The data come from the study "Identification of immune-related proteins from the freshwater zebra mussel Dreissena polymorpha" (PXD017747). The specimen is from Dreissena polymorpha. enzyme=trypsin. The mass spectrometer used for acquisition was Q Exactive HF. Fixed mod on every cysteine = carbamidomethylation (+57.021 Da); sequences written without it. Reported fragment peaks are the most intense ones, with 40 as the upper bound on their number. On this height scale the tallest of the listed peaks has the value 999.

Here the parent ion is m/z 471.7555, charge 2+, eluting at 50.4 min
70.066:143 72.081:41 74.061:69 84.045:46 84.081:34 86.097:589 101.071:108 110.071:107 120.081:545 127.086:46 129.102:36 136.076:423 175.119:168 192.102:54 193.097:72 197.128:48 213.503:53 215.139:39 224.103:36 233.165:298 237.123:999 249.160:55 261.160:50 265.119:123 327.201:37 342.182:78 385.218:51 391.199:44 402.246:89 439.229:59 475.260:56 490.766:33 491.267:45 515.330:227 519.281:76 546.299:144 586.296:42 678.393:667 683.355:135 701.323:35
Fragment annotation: 74.06 a1, 86.10 imm L/I, 136.08 imm Y, 175.12 y1, 237.12 a2, 265.12 b2, 385.22 y3-NH3, 391.20 internal-YIN, 402.25 y3, 515.33 y4, 678.39 y5
Top candidate: TYYINLR - fairly high
Chemical formula: C44H67N11O12
Error: -0.7 ppm
Explained intensity: 57%
Bond coverage: 4 of 6